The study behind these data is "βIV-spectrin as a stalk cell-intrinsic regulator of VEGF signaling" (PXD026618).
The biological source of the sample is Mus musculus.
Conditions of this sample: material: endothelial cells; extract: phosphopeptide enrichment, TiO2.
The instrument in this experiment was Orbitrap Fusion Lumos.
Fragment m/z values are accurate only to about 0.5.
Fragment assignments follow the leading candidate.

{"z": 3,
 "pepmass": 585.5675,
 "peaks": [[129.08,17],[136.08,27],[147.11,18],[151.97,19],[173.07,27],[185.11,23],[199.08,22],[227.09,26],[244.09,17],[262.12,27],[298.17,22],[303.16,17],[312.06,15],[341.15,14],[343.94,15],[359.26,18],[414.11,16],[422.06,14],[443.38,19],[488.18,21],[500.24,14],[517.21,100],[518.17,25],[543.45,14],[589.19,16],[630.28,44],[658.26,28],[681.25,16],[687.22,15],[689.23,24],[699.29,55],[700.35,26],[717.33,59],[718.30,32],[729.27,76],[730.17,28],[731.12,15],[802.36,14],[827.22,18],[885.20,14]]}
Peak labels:
129.08 → a1 or y1-H2O
147.11 → y1
244.09 → y2-H2O
262.12 → y2
298.17 → b3-NH3
359.26 → b7²⁺
414.11 → y7-H3PO4²⁺
500.24 → b5-NH3
517.21 → b5
518.17 → b5+i
589.19 → y5-H3PO4
630.28 → b6
687.22 → y5
699.29 → b7-H2O
700.35 → b7-H2O+i
717.33 → b7
718.30 → b7+i
827.22 → y7-H3PO4
Sequences that fit:
1) RASSDLSIAS(ph)S(ph)EEDK (confident, 99%)
Modified residues: phosphorylation on S10 and phosphorylation on S11; Molecular formula: C63H109N19O35P2; Error: -0.1 ppm; Intensity explained: 52%; Bonds covered: 6 of 14; From protein: STE20-like serine/threonine-protein kinase (Slk, O54988); Protein's organism: Mus musculus